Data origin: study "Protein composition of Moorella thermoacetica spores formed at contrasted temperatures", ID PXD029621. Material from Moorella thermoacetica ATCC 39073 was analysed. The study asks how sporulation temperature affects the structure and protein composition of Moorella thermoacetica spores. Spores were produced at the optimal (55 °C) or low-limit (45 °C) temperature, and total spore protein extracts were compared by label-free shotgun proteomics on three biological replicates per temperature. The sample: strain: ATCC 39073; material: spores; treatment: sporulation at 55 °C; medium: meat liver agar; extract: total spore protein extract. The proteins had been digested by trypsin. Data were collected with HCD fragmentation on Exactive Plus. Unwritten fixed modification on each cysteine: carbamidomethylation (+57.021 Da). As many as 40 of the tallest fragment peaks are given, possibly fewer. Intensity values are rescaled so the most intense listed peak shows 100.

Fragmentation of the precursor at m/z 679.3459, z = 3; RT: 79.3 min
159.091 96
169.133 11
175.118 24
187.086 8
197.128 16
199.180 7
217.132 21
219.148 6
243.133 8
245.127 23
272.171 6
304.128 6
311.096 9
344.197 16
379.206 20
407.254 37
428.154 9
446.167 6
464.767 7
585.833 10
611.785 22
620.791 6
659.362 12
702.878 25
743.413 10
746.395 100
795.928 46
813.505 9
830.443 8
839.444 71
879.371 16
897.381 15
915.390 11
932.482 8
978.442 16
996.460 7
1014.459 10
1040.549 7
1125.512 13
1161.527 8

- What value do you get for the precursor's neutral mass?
  The value is 2035.016 Da, the product of (m/z − 1.00728) and 3.

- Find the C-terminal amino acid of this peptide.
  R (arginine).

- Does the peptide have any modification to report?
  None.

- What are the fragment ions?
  y13^2 746.395, imm(W) 159.091, y15^2 839.444, y14^2 795.928, y7^2 407.254, y12^2 702.878, y1 175.118, y11^2 659.362, y10^2 585.833, b4-H2O 428.154, y7 813.505, y16^2 932.482, IE internal 243.133, y15-H2O^2 830.443, y8^2 464.767, y9-NH3 1040.549, b4 446.167

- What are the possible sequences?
  #1 GDWSVSSFIEDQVAAIRR 0.99

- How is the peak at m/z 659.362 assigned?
  m/z 659.362 represents y11^2, namely the last 11 residues (FIEDQVAAIRR), charge 2+.